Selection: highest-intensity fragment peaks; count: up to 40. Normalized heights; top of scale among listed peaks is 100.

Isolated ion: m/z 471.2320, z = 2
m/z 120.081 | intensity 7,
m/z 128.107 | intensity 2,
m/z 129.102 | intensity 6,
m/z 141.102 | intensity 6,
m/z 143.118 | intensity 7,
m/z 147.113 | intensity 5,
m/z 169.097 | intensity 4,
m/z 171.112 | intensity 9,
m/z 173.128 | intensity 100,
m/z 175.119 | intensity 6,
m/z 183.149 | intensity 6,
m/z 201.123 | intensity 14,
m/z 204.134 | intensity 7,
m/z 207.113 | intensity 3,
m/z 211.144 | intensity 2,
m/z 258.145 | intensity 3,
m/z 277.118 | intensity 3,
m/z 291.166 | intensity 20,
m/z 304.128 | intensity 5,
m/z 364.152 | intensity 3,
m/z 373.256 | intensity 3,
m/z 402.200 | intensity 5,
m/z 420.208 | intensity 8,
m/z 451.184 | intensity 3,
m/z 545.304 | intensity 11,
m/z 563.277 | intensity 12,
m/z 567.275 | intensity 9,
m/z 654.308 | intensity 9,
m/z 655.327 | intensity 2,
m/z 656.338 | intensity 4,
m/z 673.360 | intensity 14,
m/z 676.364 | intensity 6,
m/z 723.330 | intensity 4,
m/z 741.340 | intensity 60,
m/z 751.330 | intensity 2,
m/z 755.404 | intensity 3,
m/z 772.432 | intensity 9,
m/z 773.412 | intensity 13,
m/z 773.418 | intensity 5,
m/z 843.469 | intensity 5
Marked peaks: 120.081 (Imm-F); 129.102 (y1-H2O); 147.113 (y1); 173.128 (a2); 201.123 (b2); 204.134 (y2); 277.118 (internal FE); 291.166 (y3); 364.152 (internal SFE); 402.200 (y4-H2O); 420.208 (y4); 451.184 (internal SSFE); 567.275 (y5); 654.308 (y6); 723.330 (y7-H2O); 741.340 (y7)
ID: SLSSFESGK (very high, 99%)
Modified residues: none
Theoretical neutral mass: 940.4502 Da
Mass error: -0.8 ppm
Bond coverage: 7 of 8
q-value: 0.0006
Measured neutral mass: 940.449 Da

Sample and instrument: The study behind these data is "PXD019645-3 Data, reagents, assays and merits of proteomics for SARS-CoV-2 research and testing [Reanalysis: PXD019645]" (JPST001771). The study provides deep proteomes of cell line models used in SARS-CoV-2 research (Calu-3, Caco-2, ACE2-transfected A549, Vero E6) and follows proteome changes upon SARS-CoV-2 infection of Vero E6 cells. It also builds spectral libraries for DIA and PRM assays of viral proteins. Experimental condition: material: cells. The digesting enzyme was trypsin. Instrument | Orbitrap Fusion Lumos.